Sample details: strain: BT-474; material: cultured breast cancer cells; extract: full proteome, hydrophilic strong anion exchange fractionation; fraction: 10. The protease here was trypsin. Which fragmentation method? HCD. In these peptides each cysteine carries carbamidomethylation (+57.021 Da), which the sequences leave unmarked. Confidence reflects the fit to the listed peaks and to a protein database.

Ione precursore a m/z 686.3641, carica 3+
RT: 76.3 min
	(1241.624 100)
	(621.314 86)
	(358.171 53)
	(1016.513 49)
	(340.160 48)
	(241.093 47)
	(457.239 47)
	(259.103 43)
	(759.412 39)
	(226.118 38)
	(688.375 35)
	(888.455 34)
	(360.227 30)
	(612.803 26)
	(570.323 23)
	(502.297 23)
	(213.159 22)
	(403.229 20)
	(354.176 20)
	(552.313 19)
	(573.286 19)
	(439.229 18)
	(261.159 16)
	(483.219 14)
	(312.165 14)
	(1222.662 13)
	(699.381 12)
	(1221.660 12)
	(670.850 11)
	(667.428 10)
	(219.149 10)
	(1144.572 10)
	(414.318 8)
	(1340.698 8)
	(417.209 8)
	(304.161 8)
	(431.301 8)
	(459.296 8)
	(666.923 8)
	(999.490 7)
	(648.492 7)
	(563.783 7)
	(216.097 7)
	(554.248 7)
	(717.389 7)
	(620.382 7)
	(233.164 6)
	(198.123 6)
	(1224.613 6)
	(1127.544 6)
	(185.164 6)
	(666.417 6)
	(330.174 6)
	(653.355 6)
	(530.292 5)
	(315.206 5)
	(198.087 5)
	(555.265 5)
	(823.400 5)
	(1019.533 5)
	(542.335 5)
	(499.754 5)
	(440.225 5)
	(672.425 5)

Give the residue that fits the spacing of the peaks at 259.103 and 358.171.
The residue matching the gap of 99.068 is valine (V), residue mass 99.068.

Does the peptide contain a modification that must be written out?
Yes, the peptide bears carbamylation on the N-terminus.

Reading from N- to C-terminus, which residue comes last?
The residue is arginine (R).

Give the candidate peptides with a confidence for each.
[Carbamyl]-NTVVLFVPQQEAWVVER
ID confidence: very high
Lower-ranked matches: none in contention

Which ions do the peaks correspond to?
VL-CO internal	185.16
PQ-CO internal	198.12
VL internal	213.16
PQ internal	226.12
LF-CO internal	233.16
b2-H2O	241.09
b2	259.10
LF internal	261.16
y2	304.16
a3	330.17
b3-H2O	340.16
PQQ internal	354.18
b3	358.17
VLF internal	360.23
y3	403.23
b4-H2O	439.23
b4	457.24
VVLF internal	459.30
PQQE internal	483.22
y8-H2O++	499.75
y4	502.30
b5-H2O	552.31
y9-H2O++	563.78
b5	570.32
y10-NH3++	612.80
y10++	621.31
y11++	670.85
y5	688.38
b6-H2O	699.38
b6	717.39
y6	759.41
y7	888.46
y8-NH3	999.49
y8	1016.51
y9-NH3	1127.54
y9	1144.57
y10	1241.62
y11	1340.70

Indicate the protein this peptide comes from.
Stomatin-like protein 2, mitochondrial (STOML2, Q9UJZ1), residues 35 to 51.